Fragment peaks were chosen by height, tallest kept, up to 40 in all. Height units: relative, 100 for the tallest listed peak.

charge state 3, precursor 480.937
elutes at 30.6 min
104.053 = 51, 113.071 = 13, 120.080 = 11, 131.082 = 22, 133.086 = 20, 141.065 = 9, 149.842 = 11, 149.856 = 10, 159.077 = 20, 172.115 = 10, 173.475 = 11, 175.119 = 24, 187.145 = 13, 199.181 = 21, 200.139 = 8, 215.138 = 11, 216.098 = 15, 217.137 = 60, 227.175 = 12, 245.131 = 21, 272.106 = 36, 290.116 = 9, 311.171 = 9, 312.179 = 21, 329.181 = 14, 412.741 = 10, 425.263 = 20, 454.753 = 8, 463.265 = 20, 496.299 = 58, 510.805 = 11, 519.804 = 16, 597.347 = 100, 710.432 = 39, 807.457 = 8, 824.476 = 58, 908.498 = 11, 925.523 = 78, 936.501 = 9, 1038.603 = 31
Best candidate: GTMILTNLTALHR, 0.99
Modifications: none | Chemical formula: C62H109N19O18S | Calculated mass: 1439.7919 Da | Explained intensity: 88% | Protein's organism: Mus musculus | Neutral mass: 1439.789 Da | Residues the ladder does not order: G1-T2
Peak identities: 104.053 -> immonium M; 131.082 -> a2; 141.065 -> b2-H2O; 159.077 -> b2; 175.119 -> y1; 187.145 -> internal-LT-CO; 199.181 -> internal-IL-CO; 215.138 -> internal-LT; 216.098 -> internal-TN; 217.137 -> internal-MI-CO; 227.175 -> internal-IL; 245.131 -> internal-MI; 272.106 -> b3-H2O; 290.116 -> b3; 311.171 -> internal-LTN-H2O; 312.179 -> y2; 329.181 -> internal-LTN; 412.741 -> y7++; 425.263 -> y3; 454.753 -> y8-NH3++; 463.265 -> y8++; 496.299 -> y4; 510.805 -> y9-H2O++; 519.804 -> y9++; 597.347 -> y5; 710.432 -> y6; 824.476 -> y7; 908.498 -> y8-NH3; 925.523 -> y8; 1038.603 -> y9

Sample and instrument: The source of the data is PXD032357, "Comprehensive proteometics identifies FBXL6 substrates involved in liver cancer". Sample: Mus musculus. Experimental condition: material: liver tissue; health: tumour-adjacent tissue. The protein sample was treated with trypsin for digestion. Instrument: Orbitrap Fusion (fragmentation by HCD).